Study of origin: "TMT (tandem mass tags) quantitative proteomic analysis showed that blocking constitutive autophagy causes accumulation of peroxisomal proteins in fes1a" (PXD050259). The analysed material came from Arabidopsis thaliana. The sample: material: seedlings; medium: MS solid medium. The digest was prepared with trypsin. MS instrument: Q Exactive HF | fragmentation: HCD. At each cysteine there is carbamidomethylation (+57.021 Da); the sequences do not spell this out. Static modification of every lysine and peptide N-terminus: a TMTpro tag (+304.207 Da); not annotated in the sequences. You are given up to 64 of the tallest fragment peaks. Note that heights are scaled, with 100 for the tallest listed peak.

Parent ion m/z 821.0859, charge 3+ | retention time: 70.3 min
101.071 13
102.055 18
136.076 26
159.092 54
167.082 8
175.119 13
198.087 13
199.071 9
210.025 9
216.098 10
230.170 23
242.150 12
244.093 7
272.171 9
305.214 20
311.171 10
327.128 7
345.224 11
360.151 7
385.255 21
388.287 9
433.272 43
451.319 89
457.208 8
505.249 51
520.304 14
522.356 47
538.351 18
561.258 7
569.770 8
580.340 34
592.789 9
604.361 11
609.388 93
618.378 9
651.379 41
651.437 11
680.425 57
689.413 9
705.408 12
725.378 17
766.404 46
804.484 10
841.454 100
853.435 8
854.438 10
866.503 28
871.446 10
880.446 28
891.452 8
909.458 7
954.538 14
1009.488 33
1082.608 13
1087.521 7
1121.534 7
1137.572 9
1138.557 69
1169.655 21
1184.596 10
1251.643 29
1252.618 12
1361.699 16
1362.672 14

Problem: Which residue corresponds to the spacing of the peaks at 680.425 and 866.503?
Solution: The difference is 186.078, which corresponds to tryptophan (W), residue mass 186.079.

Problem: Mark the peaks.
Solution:
609.388 y3+
451.319 y1+
680.425 y4+
159.092 imm. W
522.356 y2+
766.404 b4+
433.272 b1+
651.379 b3+
580.340 b2+
1009.488 b6+
866.503 y5+
880.446 b5+
305.214 cleaved tag
102.055 imm. E
198.087 internal-QS-H2O
101.071 imm. Q
242.150 internal-LQ
216.098 internal-QS
244.093 internal-NE

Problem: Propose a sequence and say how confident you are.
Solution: QFADNEELQSEWASAK
Est. probability: 99%

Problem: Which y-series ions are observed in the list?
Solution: y1, y2, y3, y4 and y5.

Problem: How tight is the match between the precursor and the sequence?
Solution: Calc. m/z 821.0879, error -2.4 ppm.

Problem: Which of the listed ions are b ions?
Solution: b1, b2, b3, b4, b5 and b6.

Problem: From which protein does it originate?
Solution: Alpha-glucan phosphorylase 2, cytosolic (PHS2, Q9SD76), residues 527 to 542; number of other genes with the same peptide: 2.